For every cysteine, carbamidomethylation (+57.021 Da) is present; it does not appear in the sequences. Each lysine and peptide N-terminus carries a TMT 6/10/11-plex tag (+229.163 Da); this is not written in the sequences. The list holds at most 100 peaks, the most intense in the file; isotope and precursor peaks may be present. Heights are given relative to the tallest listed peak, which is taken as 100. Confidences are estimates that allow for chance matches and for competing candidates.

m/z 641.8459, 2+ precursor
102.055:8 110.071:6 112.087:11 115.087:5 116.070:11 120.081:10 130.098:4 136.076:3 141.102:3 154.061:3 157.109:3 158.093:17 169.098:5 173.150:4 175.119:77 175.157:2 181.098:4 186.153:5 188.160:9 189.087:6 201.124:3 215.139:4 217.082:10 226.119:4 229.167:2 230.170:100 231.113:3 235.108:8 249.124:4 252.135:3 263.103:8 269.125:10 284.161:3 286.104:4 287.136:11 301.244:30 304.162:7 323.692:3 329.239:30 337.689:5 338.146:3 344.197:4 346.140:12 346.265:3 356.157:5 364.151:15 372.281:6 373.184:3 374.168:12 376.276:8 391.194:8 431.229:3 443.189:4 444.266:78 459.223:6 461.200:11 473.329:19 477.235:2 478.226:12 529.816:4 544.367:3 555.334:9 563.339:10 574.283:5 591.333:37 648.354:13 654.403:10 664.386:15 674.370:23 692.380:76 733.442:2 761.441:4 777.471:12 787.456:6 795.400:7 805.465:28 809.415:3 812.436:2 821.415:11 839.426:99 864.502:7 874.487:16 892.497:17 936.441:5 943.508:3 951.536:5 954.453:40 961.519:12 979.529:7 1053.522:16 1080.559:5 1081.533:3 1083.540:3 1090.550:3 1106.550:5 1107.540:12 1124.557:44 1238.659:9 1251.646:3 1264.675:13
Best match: VDFTLSSER
Probability: 0.99
Modified residues: only the fixed ones
Monoisotopic mass: 1281.6768 Da
Precursor error: +0.4 ppm
Matched intensity: 74%
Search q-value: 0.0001
Labelled peaks:
y_1 +R 175.119
y_2 +E 304.162
y_3 +S 391.194
y_4 +S 478.226
y_7 +FTL 839.426
y_8 +D 954.453
b_1 +V 329.239
b_2 +D 444.266
b_3 +F 591.333
b_4 +T 692.380
b_5 +L 805.465
b_6 +S 892.497
b_7 +S 979.529
y_1-18 157.109
y_1-17 158.093
y_2-17 287.136
y_3-18 373.184
y_3-17 374.168
y_4-17 461.200
y_5-17 574.283
y_7-18 821.415
y_8-18 936.441
b_4-18 674.370
b_5-18 787.456
b_6-18 874.487
b_7-18 961.519
a_1 301.244
a_3 563.339
a_4 664.386
a_5 777.471
a_6 864.502
a_7 951.536
int SE-28 189.087
int LS 201.124
int TL 215.139
int SE 217.082
int FT-18 231.113
int DF-28 235.108
int FT 249.124
int DF 263.103
int DFT-18 346.140
int DFT 364.151
int DFTL 477.235
immonium E 102.055
immonium R-17 112.087
immonium F 120.081
tag ion 230.170

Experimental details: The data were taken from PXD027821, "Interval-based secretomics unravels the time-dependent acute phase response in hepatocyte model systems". The sample is from Homo sapiens. Recorded for this sample: material: secretome (cell culture supernatant). Proteolytic enzyme: trypsin. Note that the instrument was Q Exactive.